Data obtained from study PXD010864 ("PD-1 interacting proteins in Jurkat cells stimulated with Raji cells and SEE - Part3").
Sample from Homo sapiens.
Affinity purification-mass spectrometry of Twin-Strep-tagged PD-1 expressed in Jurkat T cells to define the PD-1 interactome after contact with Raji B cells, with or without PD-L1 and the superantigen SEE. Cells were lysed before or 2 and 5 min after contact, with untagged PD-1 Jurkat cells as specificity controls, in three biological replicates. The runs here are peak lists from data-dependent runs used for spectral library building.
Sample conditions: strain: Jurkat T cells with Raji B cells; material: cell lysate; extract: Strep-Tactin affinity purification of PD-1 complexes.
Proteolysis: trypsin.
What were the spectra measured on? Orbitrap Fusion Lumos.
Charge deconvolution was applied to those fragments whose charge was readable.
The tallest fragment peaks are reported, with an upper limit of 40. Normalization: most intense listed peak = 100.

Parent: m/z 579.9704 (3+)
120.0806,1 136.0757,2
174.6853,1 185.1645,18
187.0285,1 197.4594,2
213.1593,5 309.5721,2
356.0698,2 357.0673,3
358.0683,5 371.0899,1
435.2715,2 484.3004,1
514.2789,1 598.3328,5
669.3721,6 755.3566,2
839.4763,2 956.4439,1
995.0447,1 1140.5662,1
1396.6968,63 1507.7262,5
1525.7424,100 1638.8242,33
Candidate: VIEPQYFGLAYLFR, carrying a sodium ion in place of a proton (+21.982 Da) at an undetermined site
ID confidence: good, 90%
Protein's organism: Homo sapiens | Measured neutral mass: 1736.889 Da
Annotation:
- y3, 435.2715
- y4, 598.3328
- y5, 669.3721
- y7, 839.4763
- y12, 1525.7424
- y13, 1638.8242
- b2, 213.1593
- b8, 956.4439
- b10, 1140.5662
- y12-H2O, 1507.7262
- a2, 185.1645
- immonium F, 120.0806
- immonium Y, 136.0757